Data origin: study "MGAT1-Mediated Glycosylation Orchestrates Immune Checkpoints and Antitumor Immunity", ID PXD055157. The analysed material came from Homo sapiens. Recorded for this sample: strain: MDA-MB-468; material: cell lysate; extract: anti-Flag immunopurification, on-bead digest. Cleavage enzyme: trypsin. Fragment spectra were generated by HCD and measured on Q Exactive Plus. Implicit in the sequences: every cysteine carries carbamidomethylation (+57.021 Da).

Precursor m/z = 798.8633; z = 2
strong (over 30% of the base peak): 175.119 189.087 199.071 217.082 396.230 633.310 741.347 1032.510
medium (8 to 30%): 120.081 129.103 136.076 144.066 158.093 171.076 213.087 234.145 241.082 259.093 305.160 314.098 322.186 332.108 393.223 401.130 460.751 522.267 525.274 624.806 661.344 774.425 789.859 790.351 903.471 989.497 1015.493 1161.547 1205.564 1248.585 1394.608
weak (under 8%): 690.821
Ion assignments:
| m/z | ion |
|---|---|
| 120.081 | Imm-F |
| 158.093 | y(1)-NH3 |
| 175.119 | y(1) |
| 189.087 | a(2) |
| 199.071 | b(2)-H2O |
| 217.082 | b(2) |
| 241.082 | internal-EE-H2O |
| 259.093 | internal-EE |
| 305.160 | y(2)-NH3 |
| 314.098 | b(3)-H2O |
| 322.186 | y(2) |
| 332.108 | b(3) |
| 393.223 | y(3) |
| 396.230 | y(6)^2+ |
| 401.130 | b(4)-H2O |
| 460.751 | y(7)^2+ |
| 522.267 | y(4) |
| 525.274 | y(8)^2+ |
| 633.310 | y(10)^2+ |
| 661.344 | y(5)-NH3 |
| 690.821 | y(11)^2+ |
| 741.347 | y(12)^2+ |
| 774.425 | y(6)-NH3 |
| 789.859 | prec-H2O^2+ |
| 790.351 | prec-NH3^2+ |
| 903.471 | y(7)-NH3 |
| 1032.510 | y(8)-NH3 |
| 1161.547 | y(9)-NH3 |
| 1248.585 | y(10)-NH3 |
Best match: DTDSEEEIREAFR (0.99)
Mods: none
Precursor mass error: +3.6 ppm
Share of listed intensity explained: 86%
Backbone bonds with an ion: 10 of 12
From protein: Calmodulin-1 (CALM1, P0DP23)
Taxon: Homo sapiens
Neutral mass: 1595.712 Da
Stretches of unproven order: S4-E5, I8-R9